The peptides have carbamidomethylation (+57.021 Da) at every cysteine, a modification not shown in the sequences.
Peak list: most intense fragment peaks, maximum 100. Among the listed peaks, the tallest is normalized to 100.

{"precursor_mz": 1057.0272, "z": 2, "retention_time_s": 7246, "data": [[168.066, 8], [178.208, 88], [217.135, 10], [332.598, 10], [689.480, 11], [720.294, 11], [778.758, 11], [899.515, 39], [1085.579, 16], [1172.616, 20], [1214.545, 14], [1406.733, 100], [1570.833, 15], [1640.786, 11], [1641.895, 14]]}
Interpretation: VGGCVAYPHSWPWQISLR - 0.60; alternatively another sequence or form - 0.40
Precursor neutral mass: 2112.040 Da
Assignments: y7+ = 899.515, y8+ = 1085.579, y9+ = 1172.616, b11+ = 1214.545, y11+ = 1406.733

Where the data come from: Sample: Macaca mulatta. Sample conditions: material: depleted plasma; health: cortical injury of primary motor cortex; time: 14 days after injury (before second infusion). The protease used was trypsin. Fragmentation was carried out by HCD, with Orbitrap Fusion Lumos as the instrument.